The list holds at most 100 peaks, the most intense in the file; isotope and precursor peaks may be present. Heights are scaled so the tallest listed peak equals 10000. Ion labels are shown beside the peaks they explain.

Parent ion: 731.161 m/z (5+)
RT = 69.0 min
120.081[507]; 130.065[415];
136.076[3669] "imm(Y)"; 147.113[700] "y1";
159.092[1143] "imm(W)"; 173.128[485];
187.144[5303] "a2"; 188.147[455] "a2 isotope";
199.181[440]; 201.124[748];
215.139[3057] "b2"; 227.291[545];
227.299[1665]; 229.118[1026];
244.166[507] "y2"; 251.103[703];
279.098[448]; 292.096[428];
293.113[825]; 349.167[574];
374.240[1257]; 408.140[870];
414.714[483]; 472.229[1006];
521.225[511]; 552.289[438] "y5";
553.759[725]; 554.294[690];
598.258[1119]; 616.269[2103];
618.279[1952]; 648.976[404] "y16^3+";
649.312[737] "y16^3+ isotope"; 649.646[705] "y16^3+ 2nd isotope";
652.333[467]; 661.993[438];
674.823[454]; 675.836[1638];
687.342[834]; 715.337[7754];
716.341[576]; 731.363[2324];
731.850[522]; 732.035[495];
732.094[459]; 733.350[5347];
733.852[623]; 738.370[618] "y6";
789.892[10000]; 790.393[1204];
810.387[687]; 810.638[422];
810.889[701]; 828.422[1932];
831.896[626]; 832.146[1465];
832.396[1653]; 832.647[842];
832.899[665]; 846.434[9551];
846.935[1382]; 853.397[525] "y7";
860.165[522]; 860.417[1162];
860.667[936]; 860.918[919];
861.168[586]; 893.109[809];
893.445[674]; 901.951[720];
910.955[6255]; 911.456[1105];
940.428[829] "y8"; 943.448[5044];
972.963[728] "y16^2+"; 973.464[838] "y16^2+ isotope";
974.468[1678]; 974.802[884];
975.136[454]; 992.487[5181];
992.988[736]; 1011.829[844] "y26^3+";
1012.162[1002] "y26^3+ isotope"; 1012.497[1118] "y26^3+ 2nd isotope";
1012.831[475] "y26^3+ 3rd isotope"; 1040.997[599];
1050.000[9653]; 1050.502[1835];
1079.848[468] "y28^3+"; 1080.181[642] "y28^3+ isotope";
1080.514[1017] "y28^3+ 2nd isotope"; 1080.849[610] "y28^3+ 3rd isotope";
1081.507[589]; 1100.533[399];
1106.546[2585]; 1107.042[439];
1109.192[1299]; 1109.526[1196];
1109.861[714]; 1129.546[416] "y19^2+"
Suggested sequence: TLISGM[Oxidation]IDEPHAIVVDPLRGTMYWSDWGNHPK
Certainty: near certain
Other possibilities: none found
Monoisotopic mass: 3650.7650 Da; Matched intensity: 19%; Bond coverage: 11 of 31; Measured neutral mass: 3650.769 Da; Order not shown by the fragments: T1-L2, I3-S4, G5-M6, I7-I13, V14-D16, P17-W24, G28-H30

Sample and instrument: The sample is from Homo sapiens. Proteolysis was carried out with trypsin. Instrument: Orbitrap Exploris 480, HCD.